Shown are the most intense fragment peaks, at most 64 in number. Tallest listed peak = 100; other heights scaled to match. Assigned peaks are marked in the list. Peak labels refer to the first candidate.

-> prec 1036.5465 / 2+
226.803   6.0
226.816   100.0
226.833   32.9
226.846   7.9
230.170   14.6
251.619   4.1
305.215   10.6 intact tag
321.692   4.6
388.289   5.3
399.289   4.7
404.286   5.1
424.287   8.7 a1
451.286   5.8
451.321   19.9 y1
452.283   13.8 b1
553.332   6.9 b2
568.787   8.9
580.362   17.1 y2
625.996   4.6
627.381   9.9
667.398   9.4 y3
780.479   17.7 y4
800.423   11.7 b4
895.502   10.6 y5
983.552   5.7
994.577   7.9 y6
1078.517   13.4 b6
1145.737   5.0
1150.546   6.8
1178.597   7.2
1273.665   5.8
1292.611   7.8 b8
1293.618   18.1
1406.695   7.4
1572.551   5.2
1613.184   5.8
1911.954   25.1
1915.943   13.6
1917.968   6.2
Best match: (tmtpro)-FTGW(kyn)YDVDLSEK(tmtpro)
Probability correct: 90%
Mods: a TMTpro tag on the N-terminus, oxidation to kynurenine on W4 and a TMTpro tag on K12
Molecular formula: C83[13C]14H144N16[15N]4O29
Monoisotopic mass: 2071.0759 Da
Cleavages seen: 9 of 11
Order not shown by the fragments: G3-W4, Y5-D6

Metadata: Peptides were generated by digestion with trypsin. MS instrument: Orbitrap Fusion Lumos.